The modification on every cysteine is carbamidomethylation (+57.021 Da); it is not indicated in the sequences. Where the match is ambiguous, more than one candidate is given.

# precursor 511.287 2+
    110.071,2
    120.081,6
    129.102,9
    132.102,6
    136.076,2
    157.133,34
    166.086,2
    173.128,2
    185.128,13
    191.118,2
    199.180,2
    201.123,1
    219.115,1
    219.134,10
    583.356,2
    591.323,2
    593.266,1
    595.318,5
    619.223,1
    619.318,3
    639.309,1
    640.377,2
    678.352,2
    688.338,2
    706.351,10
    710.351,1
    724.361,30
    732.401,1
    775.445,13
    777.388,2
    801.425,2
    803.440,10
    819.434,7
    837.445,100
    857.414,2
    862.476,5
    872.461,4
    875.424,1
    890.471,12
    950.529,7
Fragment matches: 132.102 = y1 | 219.134 = y2 | 595.318 = y5 | 724.361 = y6 | 837.445 = y7 | 950.529 = y8 | 185.128 = b2 | 583.356 = b5 | 640.377 = b6 | 803.440 = b7 | 890.471 = b8 | 201.123 = y2-H2O | 706.351 = y6-H2O | 819.434 = y7-H2O | 872.461 = b8-H2O | 157.133 = a2 | 775.445 = a7 | 862.476 = a8 | 136.076 = imm Y
Proposed peptides: {"ALLERGYSL": "99%"}
Calculated mass: 1020.5604 Da | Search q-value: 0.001 | Measured neutral mass: 1020.559 Da

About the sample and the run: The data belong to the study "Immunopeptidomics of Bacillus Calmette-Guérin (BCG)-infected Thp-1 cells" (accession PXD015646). Sample conditions: organism: Homo sapiens infected with Mycobacterium bovis BCG; strain: THP-1; material: macrophage-like cells (PMA-differentiated); treatment: infection with BCG-GFP; extract: HLA class I-bound peptides (W6/32 immunoprecipitation); fraction: pooled even HPLC fractions. The analysis was done without digesting the sample with a protease. Mass spectrometer: Orbitrap Fusion Lumos.